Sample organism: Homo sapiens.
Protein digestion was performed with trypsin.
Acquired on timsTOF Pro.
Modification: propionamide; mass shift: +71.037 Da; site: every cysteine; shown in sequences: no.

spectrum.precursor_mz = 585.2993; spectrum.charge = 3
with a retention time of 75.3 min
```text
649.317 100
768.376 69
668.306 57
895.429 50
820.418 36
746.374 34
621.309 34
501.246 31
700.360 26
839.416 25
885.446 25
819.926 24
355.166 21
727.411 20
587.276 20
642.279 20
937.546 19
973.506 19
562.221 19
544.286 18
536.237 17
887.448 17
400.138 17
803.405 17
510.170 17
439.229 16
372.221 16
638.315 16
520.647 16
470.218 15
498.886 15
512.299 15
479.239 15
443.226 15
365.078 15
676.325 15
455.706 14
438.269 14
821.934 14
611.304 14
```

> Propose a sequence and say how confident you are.
DKEYLPIGGLAEFCK
Match confidence: 0.99

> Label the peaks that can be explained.
355.17 -> b3-H2O; 438.27 -> PIGGL internal; 536.24 -> b4; 544.29 -> y10-H2O^2; 649.32 -> b5; 668.31 -> y5; 746.37 -> b6; 819.93 -> y14^2; 820.42 -> y7-H2O; 895.43 -> y8; 973.51 -> b9